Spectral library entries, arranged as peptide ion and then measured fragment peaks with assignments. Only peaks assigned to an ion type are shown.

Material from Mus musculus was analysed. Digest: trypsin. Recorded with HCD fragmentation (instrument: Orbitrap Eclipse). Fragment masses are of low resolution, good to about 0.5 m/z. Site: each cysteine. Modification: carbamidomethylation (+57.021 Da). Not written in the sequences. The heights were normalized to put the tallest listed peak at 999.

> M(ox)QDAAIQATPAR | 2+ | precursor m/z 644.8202
```text
m/z=276.04 ab=322 ann=b2,
m/z=343.21 ab=497 ann=y3,
m/z=444.21 ab=246 ann=y4,
m/z=462.16 ab=492 ann=b4,
m/z=515.26 ab=420 ann=y5,
m/z=533.17 ab=293 ann=b5,
m/z=635.88 ab=304 ann=p-H2O^2,
m/z=827.47 ab=625 ann=y8,
m/z=898.60 ab=346 ann=y9,
m/z=1013.59 ab=999 ann=y10
```
Reliability: 0.99

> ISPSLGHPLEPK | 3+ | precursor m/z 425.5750
```text
m/z=201.13 ab=679 ann=b2,
m/z=227.22 ab=220 ann=y2-NH3,
m/z=244.13 ab=999 ann=y2,
m/z=292.23 ab=288 ann=y5^2,
m/z=355.23 ab=219 ann=y3-H2O,
m/z=359.07 ab=406 ann=y10^3,
m/z=389.43 ab=210 ann=y7^2,
m/z=395.16 ab=187 ann=b8^2,
m/z=445.80 ab=292 ann=y8^2,
m/z=489.23 ab=287 ann=y9^2,
m/z=537.72 ab=219 ann=y10^2,
m/z=581.65 ab=358 ann=y11^2,
m/z=583.47 ab=607 ann=y5,
m/z=777.35 ab=223 ann=y7,
m/z=977.51 ab=312 ann=y9
```
Reliability: 0.99